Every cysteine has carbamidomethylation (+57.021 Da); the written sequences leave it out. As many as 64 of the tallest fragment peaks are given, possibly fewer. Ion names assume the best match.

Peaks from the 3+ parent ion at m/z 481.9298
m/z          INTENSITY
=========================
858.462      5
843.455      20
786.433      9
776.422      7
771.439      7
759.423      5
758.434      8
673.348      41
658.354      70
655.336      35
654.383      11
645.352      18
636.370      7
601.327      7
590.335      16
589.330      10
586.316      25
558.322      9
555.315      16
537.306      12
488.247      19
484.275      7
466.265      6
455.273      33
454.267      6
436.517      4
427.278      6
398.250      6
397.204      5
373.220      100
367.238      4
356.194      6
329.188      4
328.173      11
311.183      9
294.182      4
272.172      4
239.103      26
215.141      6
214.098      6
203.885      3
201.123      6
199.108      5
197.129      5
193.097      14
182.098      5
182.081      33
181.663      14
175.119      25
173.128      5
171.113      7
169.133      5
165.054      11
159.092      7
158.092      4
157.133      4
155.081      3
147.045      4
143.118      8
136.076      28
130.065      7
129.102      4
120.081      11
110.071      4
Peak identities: 175.12 -> y1 +R, 373.22 -> y3 +PT, 488.25 -> y4 +D, 601.33 -> y5 +L, 658.35 -> y6 +G, 771.44 -> y7 +L, 858.46 -> y8 +S, 398.25 -> b4, 455.27 -> b5 +G, 586.32 -> b6 +M, 673.35 -> b7 +S, 786.43 -> b8 +L, 843.46 -> b9 +G, 158.09 -> y1-NH3, 356.19 -> y3-NH3, 655.34 -> b7-H2O, 328.17 -> b7-H2O^2, 427.28 -> a5, 558.32 -> a6, 645.35 -> a7, 758.43 -> a8, 143.12 -> internal GL-CO, 171.11 -> internal GL, 173.13 -> internal SL-CO, 199.11 -> internal PT, 201.12 -> internal SL
Match: RGLAGMSLGLDPTR
Certainty: 99%
Lower-ranked matches: none in contention
Modified residues: none; Theoretical neutral mass: 1442.7664 Da; Mass error: +0.8 ppm; Matched intensity: 60%; Bonds covered: 9 of 13; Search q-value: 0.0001; Protein: Iron-sulfur cluster carrier protein (mrp, P9WJN7); Taxon: Mycobacterium tuberculosis; Observed mass: 1442.768 Da

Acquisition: The sample under study is from Mycobacterium tuberculosis H37Rv. Digestion protease: trypsin. Recorded on Orbitrap Eclipse.